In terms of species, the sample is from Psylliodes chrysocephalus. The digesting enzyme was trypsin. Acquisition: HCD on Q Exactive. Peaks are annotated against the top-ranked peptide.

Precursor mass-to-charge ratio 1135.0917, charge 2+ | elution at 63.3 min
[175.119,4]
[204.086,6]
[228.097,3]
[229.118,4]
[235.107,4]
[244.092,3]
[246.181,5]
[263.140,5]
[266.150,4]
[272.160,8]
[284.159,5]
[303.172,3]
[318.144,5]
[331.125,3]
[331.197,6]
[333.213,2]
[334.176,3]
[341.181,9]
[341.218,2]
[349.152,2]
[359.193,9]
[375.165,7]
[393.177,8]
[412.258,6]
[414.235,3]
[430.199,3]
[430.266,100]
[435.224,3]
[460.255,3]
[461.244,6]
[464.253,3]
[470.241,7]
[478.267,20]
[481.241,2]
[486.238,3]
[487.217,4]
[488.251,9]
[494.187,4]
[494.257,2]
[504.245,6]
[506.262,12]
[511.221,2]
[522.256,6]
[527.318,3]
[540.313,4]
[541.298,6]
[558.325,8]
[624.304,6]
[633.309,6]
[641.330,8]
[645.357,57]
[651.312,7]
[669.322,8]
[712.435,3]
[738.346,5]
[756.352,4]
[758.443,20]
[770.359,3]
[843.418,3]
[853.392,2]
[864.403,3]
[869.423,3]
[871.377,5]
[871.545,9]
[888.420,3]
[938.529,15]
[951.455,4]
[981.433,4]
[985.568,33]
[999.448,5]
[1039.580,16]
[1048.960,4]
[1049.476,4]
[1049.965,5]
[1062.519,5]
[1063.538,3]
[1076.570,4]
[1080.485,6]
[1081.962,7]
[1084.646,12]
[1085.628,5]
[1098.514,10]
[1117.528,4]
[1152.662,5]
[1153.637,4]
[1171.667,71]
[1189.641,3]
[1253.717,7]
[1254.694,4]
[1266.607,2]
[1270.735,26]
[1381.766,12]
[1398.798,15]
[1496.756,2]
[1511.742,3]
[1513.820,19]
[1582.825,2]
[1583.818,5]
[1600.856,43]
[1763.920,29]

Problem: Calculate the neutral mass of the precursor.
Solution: That works out to 2268.169 Da: (m/z − 1.00728) × 2.

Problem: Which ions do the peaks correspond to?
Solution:
m/z 235.11: b2
m/z 244.09: internal DQ
m/z 246.18: y2
m/z 266.15: internal PSV-H2O
m/z 272.16: internal TGL
m/z 284.16: internal PSV
m/z 318.14: b3-H2O
m/z 331.13: internal SDQ
m/z 333.21: y3
m/z 334.18: internal GLY
m/z 341.22: internal NLI
m/z 359.19: internal STGL
m/z 375.17: b4-H2O
m/z 393.18: b4
m/z 412.26: y4-H2O
m/z 414.24: internal QVSV
m/z 430.27: y4
m/z 435.22: internal TGLY
m/z 478.27: a5
m/z 488.25: b5-H2O
m/z 494.19: internal YSDQ
m/z 506.26: b5
m/z 540.31: y5-H2O
m/z 541.30: y5-NH3
m/z 558.33: y5
m/z 641.33: a6
m/z 645.36: y6
m/z 651.31: b6-H2O
m/z 669.32: b6
m/z 738.35: b7-H2O
m/z 756.35: b7
m/z 758.44: y7
m/z 871.38: b8
m/z 981.43: b9-H2O
m/z 985.57: y9
m/z 999.45: b9
m/z 1084.65: y10
m/z 1098.51: b10
m/z 1171.67: y11
m/z 1253.72: y12-NH3
m/z 1266.61: b12-H2O
m/z 1270.74: y12
m/z 1381.77: y13-NH3
m/z 1398.80: y13
m/z 1511.74: b14
m/z 1513.82: y14
m/z 1583.82: y15-NH3
m/z 1600.86: y15
m/z 1763.92: y16

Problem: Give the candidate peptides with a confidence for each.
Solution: FSTGLYSDQVSVNLISQPSVK
Est. probability: 0.99

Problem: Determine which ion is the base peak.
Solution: m/z 430.266 corresponds to y4, i.e. the last 4 residues (PSVK), charge 1+.